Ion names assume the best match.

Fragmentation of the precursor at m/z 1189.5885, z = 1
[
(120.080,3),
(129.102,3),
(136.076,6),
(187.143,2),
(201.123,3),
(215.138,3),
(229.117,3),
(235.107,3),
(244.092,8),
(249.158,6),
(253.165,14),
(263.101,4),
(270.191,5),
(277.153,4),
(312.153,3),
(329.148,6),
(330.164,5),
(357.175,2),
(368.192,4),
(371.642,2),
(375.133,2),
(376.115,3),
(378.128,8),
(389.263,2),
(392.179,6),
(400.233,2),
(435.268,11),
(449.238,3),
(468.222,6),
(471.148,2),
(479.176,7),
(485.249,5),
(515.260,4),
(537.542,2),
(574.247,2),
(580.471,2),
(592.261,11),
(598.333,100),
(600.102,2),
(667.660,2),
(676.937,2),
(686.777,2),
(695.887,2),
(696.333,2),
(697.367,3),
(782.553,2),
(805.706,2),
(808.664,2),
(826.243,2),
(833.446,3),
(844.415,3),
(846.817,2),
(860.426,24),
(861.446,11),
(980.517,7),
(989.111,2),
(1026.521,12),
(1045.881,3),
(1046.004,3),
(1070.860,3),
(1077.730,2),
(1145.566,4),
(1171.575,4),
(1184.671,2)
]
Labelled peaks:
329.148 → y2 +FY
485.249 → y3 +R
598.333 → y4 +I
860.426 → y6 +FD
215.138 → b2 +LT
330.164 → b3 +D
592.261 → b5 +FD
861.446 → b7 +IR
696.333 → y5-NH3
574.247 → b5-H2O
844.415 → b7-NH3
187.143 → a2
833.446 → a7
1171.575 → precursor-H2O
201.123 → int. DI-CO
229.117 → int. DI
235.107 → int. DF-CO
263.101 → int. DF
270.191 → int. IR
378.128 → int. DFD
479.176 → int. TDFD
120.080 → imm(F)
136.076 → imm(Y)
Top hit: LTDFDIRFY
Certainty: 0.99
Competing matches: nothing close
Calculated mass: 1188.5815 Da | Mass error: -0.3 ppm | Bonds covered: 5 of 8 | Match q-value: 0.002 | Source protein: Casein kinase II subunit alpha' (CSNK2A2, P19784) | Residues: 129-137 | Neutral mass: 1188.581 Da | Order taken from the database: L1-T2, F4-D5, F8-Y9

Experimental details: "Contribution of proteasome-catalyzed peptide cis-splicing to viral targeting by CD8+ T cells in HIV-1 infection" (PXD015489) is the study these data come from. The sample material stems from Homo sapiens. Recorded for this sample: strain: C8166; material: T cell line cells; treatment: uninfected; extract: HLA class I-bound peptides (W6/32 immunoprecipitation). Data were acquired on peptides that had not been treated with a protease. Note that the instrument was Orbitrap Fusion Lumos.